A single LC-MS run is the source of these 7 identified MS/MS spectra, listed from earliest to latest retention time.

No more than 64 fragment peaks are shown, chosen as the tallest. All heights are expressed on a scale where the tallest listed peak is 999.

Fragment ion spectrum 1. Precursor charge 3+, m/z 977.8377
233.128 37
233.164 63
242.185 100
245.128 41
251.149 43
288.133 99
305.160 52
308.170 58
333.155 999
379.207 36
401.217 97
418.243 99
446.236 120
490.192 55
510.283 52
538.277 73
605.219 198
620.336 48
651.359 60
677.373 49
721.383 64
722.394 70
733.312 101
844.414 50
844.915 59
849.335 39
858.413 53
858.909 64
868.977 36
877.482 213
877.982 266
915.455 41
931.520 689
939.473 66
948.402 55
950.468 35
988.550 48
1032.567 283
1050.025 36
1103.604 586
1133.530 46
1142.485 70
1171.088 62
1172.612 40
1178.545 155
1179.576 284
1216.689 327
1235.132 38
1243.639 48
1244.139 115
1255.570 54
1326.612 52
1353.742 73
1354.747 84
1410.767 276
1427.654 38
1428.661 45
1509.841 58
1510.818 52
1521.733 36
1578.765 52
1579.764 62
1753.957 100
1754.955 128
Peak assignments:
620.336,y6
721.383,y7 +T
931.520,y9 +PI
1032.567,y10 +T
1103.604,y11 +A
1216.689,y12 +L
1353.742,y13 +H
677.373,y13 2+
1410.767,y14 +G
1509.841,y15 +V
1753.957,y17 +PF
877.482,y17 2+
333.155,b3 +ANF
446.236,b4 +I
1178.545,b10
1521.733,b13 +PFV
1578.765,b14 +G
858.413,b15 2+ +H
950.468,b17 2+ +LA
868.977,y17-NH3 2+
305.160,a3
418.243,a4
242.185,internal IK
245.128,internal PF
251.149,internal HL
308.170,internal GHL
379.207,internal GHLA
401.217,internal PFVG
490.192,internal PYND
538.277,internal PFVGH
605.219,internal PYNDD
651.359,internal PFVGHL
858.909,b15 2+ M+1
877.982,y17 2+ M+1
1354.747,y13 M+1
1579.764,b14 M+1
1754.955,y17 M+1
Matches:
- ANFIKPYNDDPFVGHLATPITSSAVTR	near certain, 99%

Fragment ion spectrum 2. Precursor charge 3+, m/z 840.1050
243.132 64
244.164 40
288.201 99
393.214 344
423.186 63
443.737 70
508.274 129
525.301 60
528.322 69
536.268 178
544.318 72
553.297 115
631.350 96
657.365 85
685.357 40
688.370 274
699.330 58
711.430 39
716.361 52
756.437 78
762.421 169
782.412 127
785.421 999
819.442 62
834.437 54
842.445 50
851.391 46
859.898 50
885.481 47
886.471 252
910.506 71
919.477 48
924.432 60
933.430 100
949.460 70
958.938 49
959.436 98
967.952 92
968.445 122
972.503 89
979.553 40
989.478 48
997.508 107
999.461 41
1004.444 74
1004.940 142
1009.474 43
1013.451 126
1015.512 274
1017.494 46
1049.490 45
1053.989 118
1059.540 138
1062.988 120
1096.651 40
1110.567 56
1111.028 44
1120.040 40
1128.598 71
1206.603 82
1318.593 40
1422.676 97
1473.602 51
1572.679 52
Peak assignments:
244.164,y2 +PK
528.322,y5 +GAR
657.365,y6 +E
756.437,y7 +V
885.481,y8 +E
972.503,y9 +S
1059.540,y10 +S
1206.603,y11 +F
1422.676,y13 +SE
989.478,y19 2+
711.430,b7
979.553,b10-H2O
1015.512,b20-H2O 2+
834.437,parent-NH3 3+
Matches:
- KAIVEGLQASVSEFSSEVEGARPK	very likely, 90%

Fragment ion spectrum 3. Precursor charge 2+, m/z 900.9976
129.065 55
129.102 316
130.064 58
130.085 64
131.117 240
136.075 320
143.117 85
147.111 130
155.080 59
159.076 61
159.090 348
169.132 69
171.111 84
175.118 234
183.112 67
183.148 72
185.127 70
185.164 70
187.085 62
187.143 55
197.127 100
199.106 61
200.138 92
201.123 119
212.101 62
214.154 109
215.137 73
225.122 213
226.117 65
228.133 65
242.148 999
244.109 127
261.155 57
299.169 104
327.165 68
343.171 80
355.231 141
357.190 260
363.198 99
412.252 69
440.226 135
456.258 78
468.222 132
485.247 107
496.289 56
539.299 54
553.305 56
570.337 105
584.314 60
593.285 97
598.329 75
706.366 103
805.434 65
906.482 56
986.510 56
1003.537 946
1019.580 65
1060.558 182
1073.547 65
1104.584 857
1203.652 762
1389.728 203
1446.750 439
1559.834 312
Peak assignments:
175.118,y1 +R
363.198,y3 +TS
593.285,y5 +TE
706.366,y6 +L
805.434,y7 +V
906.482,y8 +T
1003.537,y9 +P
1104.584,y10 +T
1203.652,y11 +V
1389.728,y12 +W
1446.750,y13 +G
1559.834,y14 +L
242.148,b2 +IQ
355.231,b3 +L
412.252,b4 +G
598.329,b5 +W
986.510,y9-NH3
225.122,b2-NH3
214.154,a2
570.337,a5
143.117,internal LG-CO
171.111,internal LG
183.112,internal VT-H2O
187.143,internal LT-CO
197.127,internal LT-H2O
199.106,internal TP
201.123,internal VT
215.137,internal LT
299.169,internal QLG
357.190,internal LGW
456.258,internal LGWV
485.247,internal QLGW
159.090,imm. W
Matches:
- IQLGWVTPTVLTETSR	near certain, 99%

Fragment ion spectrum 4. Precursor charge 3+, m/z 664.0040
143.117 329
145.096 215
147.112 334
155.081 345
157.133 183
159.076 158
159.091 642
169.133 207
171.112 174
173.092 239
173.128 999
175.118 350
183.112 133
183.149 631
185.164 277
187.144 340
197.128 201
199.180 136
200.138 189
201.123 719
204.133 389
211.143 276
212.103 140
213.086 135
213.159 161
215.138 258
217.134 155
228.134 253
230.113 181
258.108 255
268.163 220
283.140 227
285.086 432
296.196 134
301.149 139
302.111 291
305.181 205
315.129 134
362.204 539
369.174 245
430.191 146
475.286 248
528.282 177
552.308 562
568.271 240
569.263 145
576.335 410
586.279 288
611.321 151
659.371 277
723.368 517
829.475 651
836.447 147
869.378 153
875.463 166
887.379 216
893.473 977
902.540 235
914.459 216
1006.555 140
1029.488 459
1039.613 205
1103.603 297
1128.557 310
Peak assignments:
147.112,y1 +K
204.133,y2 +G
305.181,y3 +T
362.204,y4 +G
475.286,y5 +L
576.335,y6 +T
723.368,y7 +M(+15.99)
836.447,y8 +L
893.473,y9 +G
1006.555,y10 +L
1103.603,y11 +P
552.308,y11 2+
173.092,b2 +AT
301.149,b3 +Q
430.191,b4 +E
586.279,b6 +GV
887.379,b8 +WD
659.371,y7-CH4SO
829.475,y9-CH4SO
875.463,y9-H2O
1039.613,y11-CH4SO
155.081,b2-H2O
283.140,b3-H2O
568.271,b6-H2O
869.378,b8-H2O
145.096,a2
143.117,internal LG-CO
159.076,internal GT
171.112,internal LG
183.149,internal PL-CO
187.144,internal TL-CO
197.128,internal TL-H2O
211.143,internal PL
212.103,internal TQ-H2O
213.086,internal DP
215.138,internal TL
230.113,internal TQ
258.108,internal QE
268.163,internal PLG
302.111,internal WD
315.129,internal QEG
528.282,internal PLGLM(+15.99)
159.091,imm. W
Matches:
- ATQEGVWDPLGLM(+15.99)TLGTGK	near certain, 99%

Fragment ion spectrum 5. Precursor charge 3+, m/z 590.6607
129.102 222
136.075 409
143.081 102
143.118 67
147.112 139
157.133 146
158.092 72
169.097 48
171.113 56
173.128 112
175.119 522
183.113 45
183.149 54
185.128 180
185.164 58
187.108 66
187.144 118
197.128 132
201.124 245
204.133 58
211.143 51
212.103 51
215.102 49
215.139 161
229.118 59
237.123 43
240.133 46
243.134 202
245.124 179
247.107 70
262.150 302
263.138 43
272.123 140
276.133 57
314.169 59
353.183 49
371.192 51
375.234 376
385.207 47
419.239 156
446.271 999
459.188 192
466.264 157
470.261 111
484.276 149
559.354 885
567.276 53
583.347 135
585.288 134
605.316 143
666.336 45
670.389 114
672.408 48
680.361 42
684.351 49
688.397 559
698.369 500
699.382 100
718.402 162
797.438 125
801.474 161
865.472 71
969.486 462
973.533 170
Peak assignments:
175.119,y1 +R
262.150,y2 +S
375.234,y3 +I
446.271,y4 +A
559.354,y5 +I
688.397,y6 +E
801.474,y7 +L
973.533,y9 +GD
211.143,b2 +LP
385.207,b4 +SS
484.276,b5 +V
583.347,b6 +V
698.369,b7 +D
797.438,b8 +V
969.486,b10 +GD
158.092,y1-NH3
245.124,y2-NH3
670.389,y6-H2O
466.264,b5-H2O
680.361,b7-H2O
183.149,a2
157.133,internal IA-CO
169.097,internal SV-H2O
173.128,internal IS-CO
183.113,internal IS-H2O
185.128,internal IA
187.108,internal SV
201.124,internal IS
215.102,internal VD
215.139,internal LE-CO
229.118,internal DL
243.134,internal LE
272.123,internal PSS
314.169,internal VVD
371.192,internal PSSV
470.261,internal PSSVV
585.288,internal PSSVVD
Matches:
- LPSSVVDVGDLEIAISR	near certain, 99%

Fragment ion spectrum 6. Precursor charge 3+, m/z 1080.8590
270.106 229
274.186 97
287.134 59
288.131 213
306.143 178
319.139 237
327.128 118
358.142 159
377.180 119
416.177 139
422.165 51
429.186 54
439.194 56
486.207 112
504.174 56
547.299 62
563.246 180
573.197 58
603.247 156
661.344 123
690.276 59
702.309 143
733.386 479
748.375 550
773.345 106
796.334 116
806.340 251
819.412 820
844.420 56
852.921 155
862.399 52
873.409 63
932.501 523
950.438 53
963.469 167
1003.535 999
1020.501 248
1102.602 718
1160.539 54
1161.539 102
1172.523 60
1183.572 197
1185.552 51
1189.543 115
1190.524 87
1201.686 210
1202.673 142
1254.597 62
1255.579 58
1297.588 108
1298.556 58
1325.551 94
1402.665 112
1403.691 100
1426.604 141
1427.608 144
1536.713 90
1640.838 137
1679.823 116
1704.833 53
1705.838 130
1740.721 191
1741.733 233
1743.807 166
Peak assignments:
274.186,y2 +VR
547.299,y4 +C(+57.02)L
661.344,y5 +N
748.375,y6 +S
819.412,y7 +A
932.501,y8 +I
1003.535,y9 +A
1102.602,y10 +V
1704.833,y16
852.921,y16 2+
306.143,b3 +ASF
377.180,b4 +A
1536.713,b15
1640.838,y16-CH4SO
288.131,b3-H2O
270.106,internal PDG
358.142,internal PME
504.174,internal PDGSM(+15.99)
603.247,internal PDGSM(+15.99)V
Matches:
- ASFAPMEQGNGVFLSPDGSM(+15.99)VVAIASNC(+57.02)LVR	very likely, 90%

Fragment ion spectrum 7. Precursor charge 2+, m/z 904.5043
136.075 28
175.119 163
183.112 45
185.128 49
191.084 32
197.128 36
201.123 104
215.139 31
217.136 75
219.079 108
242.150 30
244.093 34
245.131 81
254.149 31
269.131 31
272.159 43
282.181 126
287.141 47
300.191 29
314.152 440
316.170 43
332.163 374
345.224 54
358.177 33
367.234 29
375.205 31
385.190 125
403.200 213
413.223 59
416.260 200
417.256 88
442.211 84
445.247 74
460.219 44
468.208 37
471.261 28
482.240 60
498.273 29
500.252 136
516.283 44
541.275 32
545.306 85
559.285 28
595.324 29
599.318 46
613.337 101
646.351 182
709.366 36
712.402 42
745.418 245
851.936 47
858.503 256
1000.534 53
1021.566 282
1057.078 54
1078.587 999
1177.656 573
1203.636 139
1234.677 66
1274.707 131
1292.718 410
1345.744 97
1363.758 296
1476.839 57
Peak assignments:
175.119,y1 +R
345.224,y3 +GI
416.260,y4 +A
545.306,y5 +E
646.351,y6 +T
745.418,y7 +V
858.503,y8 +L
1021.566,y9 +Y
1078.587,y10 +G
1177.656,y11 +V
201.123,b2 +IS
183.112,b2-H2O
613.337,b6-H2O
712.402,b7-H2O
185.128,internal LA
242.150,internal AGI
332.163,internal M(+15.99)LA
136.075,imm. Y
Matches:
- ISM(+15.99)LAVVGYLVTEAGIR	near certain, 99%

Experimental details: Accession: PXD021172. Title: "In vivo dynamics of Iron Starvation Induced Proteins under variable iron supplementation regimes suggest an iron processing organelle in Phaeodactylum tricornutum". Taxon: Phaeodactylum tricornutum. Cells grown in Mf medium, then 3 days iron-deficient ± 1 µM Ga(III)-DFCH; sonication with digitonin, acetone precipitation, trypsin digestion, ZipTip desalting; nanoLC C18 50 cm, 2 h gradient, Q Exactive Plus, HCD Top20 DDA. Conditions of this sample: material: cells. The protease used was trypsin. Measured on Q Exactive Plus.